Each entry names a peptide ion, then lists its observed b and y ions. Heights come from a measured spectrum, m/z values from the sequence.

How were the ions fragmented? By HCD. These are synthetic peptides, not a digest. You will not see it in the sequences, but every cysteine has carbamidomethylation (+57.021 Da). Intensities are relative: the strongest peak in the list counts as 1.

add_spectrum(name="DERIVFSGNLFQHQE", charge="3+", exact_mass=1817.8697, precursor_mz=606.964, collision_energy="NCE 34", mz=[148.06, 201.09, 245.08, 257.63, 271.12, 276.12, 307.17, 344.66, 380.70, 401.18, 413.18, 424.22, 452.73, 509.75, 514.26, 541.24, 566.29, 613.33, 688.30, 760.40, 801.39, 847.43, 904.45, 915.43, 972.45, 1018.50, 1059.49, 1131.58], intensity=[0.140, 0.010, 0.040, 0.010, 0.010, 0.160, 0.040, 0.160, 0.040, 0.170, 1.000, 0.060, 0.020, 0.060, 0.290, 0.410, 0.160, 0.680, 0.580, 0.330, 0.120, 0.130, 0.250, 0.040, 0.040, 0.540, 0.030, 0.070], assignment=["y1", "b3^2", "b2", "b4^2", "y4^2", "y2", "b5^2", "y5^2", "b6^2", "b3", "y3", "b7^2", "b8^2", "b9^2", "b4", "y4", "b10^2", "b5", "y5", "b6", "y6", "b7", "b8", "y7", "y8", "b9", "y9", "b10"])

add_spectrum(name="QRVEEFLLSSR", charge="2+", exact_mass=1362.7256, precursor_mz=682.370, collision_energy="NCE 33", mz=[175.12, 262.15, 285.17, 349.18, 395.20, 451.74, 462.27, 513.28, 575.35, 618.34, 642.32, 722.42, 789.39, 851.46, 902.47, 980.50, 1015.56, 1079.57, 1102.59, 1189.62], intensity=[1.000, 0.077, 0.192, 0.231, 0.077, 0.038, 0.231, 0.192, 0.154, 0.154, 0.269, 0.385, 0.192, 0.346, 0.423, 0.269, 0.231, 0.539, 0.115, 0.154], assignment=["y1", "y2", "b2", "y3", "b6^2", "b7^2", "y4", "b4", "y5", "y10^2", "b5", "y6", "b6", "y7", "b7", "y8", "b8", "y9", "b9", "b10"])

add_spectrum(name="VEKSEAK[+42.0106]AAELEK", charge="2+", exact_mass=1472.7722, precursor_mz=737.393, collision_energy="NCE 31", mz=[147.11, 229.12, 276.16, 357.21, 389.24, 444.25, 518.28, 543.28, 573.29, 589.32, 623.34, 644.33, 660.36, 687.86, 814.43, 830.46, 885.47, 901.50, 956.50, 1030.54, 1085.55, 1117.57, 1198.63, 1245.67, 1327.67], intensity=[0.190, 0.150, 0.140, 0.090, 0.170, 0.080, 0.130, 0.040, 0.070, 0.120, 1.000, 0.040, 0.280, 0.300, 0.080, 0.210, 0.040, 0.340, 0.030, 0.270, 0.140, 0.870, 0.030, 0.250, 0.040], assignment=["y1", "b2", "y2", "b3", "y3", "b4", "y4", "b10^2", "b5", "y5", "y11^2", "b6", "y6", "y12^2", "b7", "y7", "b8", "y8", "b9", "y9", "b10", "y10", "b11", "y11", "b12"])